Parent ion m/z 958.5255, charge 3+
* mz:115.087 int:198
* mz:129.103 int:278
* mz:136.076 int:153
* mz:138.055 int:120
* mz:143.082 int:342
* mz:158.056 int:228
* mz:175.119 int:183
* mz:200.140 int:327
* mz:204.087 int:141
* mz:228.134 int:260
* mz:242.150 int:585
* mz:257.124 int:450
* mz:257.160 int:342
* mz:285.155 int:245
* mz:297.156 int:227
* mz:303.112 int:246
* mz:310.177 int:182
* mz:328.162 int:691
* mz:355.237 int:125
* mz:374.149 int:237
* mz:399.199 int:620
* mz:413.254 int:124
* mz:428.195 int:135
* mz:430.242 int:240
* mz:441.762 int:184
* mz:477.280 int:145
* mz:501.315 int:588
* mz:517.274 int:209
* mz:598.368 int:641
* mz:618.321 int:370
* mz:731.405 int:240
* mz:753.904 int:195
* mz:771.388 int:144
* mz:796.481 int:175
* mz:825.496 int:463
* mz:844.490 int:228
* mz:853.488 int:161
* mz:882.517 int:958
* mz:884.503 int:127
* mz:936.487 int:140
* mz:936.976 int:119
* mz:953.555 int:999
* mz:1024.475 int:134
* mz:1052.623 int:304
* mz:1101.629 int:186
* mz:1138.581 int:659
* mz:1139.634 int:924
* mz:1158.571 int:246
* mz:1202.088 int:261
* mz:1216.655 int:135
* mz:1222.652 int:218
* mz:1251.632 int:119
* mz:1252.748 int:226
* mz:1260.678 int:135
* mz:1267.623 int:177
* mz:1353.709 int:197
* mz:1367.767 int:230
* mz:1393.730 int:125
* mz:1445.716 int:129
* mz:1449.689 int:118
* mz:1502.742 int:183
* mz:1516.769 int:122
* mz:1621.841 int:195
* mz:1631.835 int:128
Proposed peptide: (carb)-VVISRPTGPSGQGNLDISVAGPNIPTKR (85%)
Mods: carbamylation on the N-terminus
Molecular formula: C123H209N39O40
Calculated mass: 2872.5519 Da
Cleavages seen: 16 of 27
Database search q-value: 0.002
Precursor neutral mass: 2872.555 Da
Matched peaks: 175.119 (y1); 501.315 (y4); 825.496 (y7); 413.254 (y7++); 882.517 (y8); 441.762 (y8++); 953.555 (y9); 477.280 (y9++); 1052.623 (y10); 1252.748 (y12); 1367.767 (y13); 1216.655 (y24++); 143.082 (b1); 242.150 (b2); 355.237 (b3); 598.368 (b5); 853.488 (b8); 1222.652 (b12); 1393.730 (b14); 753.904 (b15++); 1621.841 (b16); 115.087 (a1); 200.140 (int(NL-CO)); 228.134 (int(NL)); 285.155 (int(GNL))

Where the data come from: Derived from Tenebrio molitor. Enzyme: trypsin. Acquisition: HCD on Q Exactive HF.